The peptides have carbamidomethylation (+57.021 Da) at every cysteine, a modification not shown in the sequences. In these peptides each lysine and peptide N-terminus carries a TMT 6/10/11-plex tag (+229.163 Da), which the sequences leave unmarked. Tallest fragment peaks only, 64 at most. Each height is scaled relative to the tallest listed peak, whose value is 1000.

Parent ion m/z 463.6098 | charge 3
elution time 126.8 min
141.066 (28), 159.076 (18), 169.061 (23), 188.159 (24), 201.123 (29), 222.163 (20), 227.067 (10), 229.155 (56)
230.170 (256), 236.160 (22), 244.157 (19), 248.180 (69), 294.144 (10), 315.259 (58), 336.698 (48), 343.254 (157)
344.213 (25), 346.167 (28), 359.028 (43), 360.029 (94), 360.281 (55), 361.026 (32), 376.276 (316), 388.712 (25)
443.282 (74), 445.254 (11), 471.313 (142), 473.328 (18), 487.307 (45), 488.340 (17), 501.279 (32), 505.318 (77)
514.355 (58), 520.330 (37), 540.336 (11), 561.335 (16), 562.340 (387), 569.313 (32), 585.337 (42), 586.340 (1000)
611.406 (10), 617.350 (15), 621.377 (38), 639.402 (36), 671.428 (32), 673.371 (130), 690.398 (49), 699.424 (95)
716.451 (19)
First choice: LQDLQGEK [99%]
Chemical formula: C55[13C]8H107N13[15N]2O19
Share of listed intensity explained: 73%
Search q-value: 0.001
Taxon: Homo sapiens
Order not fixed by the main ion series: none
Peak identities: 586.34 -> b(3), 562.34 -> y(3), 376.28 -> y(1), 230.17 -> whole tag, 343.25 -> b(1), 471.31 -> b(2), 673.37 -> y(4)-NH3, 699.42 -> b(4), 505.32 -> y(2), 315.26 -> a(1), 690.40 -> y(4), 336.70 -> y(4)-H2O^2, 487.31 -> y(2)-H2O, 569.31 -> b(3)-NH3, 671.43 -> a(4), 244.16 -> y(2)-H2O^2

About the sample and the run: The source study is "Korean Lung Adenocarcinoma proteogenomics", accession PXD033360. Sample organism: Homo sapiens. The sample: material: lung tissue; clinical group: never-smoker lung adenocarcinoma without EGFR or ALK alteration; extract: tryptic peptides, high-pH reversed-phase fraction, global proteome; fraction: 17. Digestion: trypsin. Mass spectrometer Q Exactive, fragmentation HCD.